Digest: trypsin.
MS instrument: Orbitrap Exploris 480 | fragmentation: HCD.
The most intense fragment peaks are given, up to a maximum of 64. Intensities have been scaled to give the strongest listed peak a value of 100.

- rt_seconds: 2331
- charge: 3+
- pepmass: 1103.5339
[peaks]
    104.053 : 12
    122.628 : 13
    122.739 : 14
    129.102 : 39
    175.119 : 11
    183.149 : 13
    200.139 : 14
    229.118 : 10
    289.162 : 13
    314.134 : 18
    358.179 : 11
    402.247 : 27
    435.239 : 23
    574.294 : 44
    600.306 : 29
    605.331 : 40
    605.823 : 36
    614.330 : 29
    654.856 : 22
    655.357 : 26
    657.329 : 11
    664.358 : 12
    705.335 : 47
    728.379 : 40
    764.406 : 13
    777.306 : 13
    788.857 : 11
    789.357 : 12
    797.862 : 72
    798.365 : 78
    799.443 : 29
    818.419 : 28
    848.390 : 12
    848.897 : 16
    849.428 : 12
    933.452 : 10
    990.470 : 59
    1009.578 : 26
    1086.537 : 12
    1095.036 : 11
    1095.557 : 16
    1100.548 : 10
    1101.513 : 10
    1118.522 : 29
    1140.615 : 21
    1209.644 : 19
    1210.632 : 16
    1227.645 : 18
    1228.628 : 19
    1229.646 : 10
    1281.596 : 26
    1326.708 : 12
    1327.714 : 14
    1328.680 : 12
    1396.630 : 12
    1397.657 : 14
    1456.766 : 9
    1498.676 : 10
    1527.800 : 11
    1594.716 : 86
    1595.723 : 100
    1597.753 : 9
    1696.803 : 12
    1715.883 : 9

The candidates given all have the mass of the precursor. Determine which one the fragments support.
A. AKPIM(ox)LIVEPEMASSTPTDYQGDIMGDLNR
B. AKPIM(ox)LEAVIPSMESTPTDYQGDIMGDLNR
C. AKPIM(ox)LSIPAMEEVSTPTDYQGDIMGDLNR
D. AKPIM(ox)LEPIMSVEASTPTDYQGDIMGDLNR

Best fit: D
Ion types: b and y; matched: 15 for A, 16 for B, 15 for C and 22 for D.

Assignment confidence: 0.99
Labelled peaks: y1 = 175.119 | y2 = 289.162 | y3 = 402.247 | y5 = 574.294 | y6 = 705.335 | y7 = 818.419 | y8 = 933.452 | y9 = 990.470 | y10 = 1118.522 | y11 = 1281.596 | y12 = 1396.630 | y14 = 1594.716 | y14 2+ = 797.862 | y15 2+ = 848.390 | b2 = 200.139 | b7 = 799.443 | b9 = 1009.578 | b10 = 1140.615 | b11 = 1227.645 | b11 2+ = 614.330 | b12 = 1326.708 | b13 2+ = 728.379 | y10-NH3 = 1101.513 | y14-H2O 2+ = 788.857 | y14-NH3 2+ = 789.357 | b11-H2O = 1209.644 | b11-NH3 = 1210.632 | b11-H2O 2+ = 605.331 | b11-NH3 2+ = 605.823 | b12-H2O 2+ = 654.856 | b12-NH3 2+ = 655.357 | b16-NH3 2+ = 849.428 | int(VE) = 229.118 | int(PTD) = 314.134 | int(PIM(ox)) = 358.179 | int(PIM(ox)LE) = 600.306 | int(PIMSVE) = 657.329 | Imm-M = 104.053 | y14 2+ iso1 = 798.365 | y15 2+ iso1 = 848.897 | b12 iso1 = 1327.714 | y14 iso1 = 1595.723